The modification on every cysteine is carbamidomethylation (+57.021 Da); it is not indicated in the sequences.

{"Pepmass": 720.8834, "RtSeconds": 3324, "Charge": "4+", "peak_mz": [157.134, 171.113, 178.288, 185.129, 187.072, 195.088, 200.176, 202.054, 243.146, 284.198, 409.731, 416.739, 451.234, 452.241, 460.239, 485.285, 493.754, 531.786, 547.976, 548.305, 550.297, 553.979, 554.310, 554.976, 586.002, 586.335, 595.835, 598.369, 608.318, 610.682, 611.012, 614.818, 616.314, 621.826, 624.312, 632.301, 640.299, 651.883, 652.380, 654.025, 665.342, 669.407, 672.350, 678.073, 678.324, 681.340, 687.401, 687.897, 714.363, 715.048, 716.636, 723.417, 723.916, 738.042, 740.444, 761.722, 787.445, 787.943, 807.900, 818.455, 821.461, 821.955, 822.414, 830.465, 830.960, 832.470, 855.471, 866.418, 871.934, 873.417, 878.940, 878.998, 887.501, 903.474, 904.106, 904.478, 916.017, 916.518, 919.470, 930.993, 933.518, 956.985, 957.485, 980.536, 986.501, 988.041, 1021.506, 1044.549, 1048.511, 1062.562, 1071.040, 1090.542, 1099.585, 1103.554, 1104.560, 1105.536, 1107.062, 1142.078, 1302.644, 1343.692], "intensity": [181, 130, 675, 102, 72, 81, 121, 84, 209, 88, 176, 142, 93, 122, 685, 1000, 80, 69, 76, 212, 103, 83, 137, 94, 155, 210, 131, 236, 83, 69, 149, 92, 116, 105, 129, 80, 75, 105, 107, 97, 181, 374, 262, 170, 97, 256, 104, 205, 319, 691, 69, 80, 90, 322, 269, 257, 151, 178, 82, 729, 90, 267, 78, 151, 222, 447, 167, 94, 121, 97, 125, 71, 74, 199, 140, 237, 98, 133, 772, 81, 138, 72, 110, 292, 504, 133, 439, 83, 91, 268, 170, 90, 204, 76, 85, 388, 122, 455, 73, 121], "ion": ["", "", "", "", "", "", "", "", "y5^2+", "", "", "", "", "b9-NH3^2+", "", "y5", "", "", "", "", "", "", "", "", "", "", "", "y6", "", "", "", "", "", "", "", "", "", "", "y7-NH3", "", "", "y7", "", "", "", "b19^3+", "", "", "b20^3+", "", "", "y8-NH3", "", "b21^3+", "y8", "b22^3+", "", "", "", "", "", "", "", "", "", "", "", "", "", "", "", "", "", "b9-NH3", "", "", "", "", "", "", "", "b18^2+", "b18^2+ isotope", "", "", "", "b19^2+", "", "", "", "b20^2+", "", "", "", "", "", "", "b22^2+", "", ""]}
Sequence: AAQQVATLHGGKFPETFEEVAALPGVGR
Est. probability: 60%

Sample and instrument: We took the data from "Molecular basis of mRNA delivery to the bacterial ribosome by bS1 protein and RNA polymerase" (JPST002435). The sample was taken from Escherichia coli. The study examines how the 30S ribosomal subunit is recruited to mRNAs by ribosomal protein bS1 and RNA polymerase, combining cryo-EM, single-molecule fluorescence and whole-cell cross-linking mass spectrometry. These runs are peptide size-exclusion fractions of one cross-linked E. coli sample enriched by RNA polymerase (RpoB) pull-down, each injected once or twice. The sample: fraction: peptide SEC fraction 7. The digest was prepared with trypsin. MS instrument: Orbitrap Fusion Lumos | fragmentation: HCD.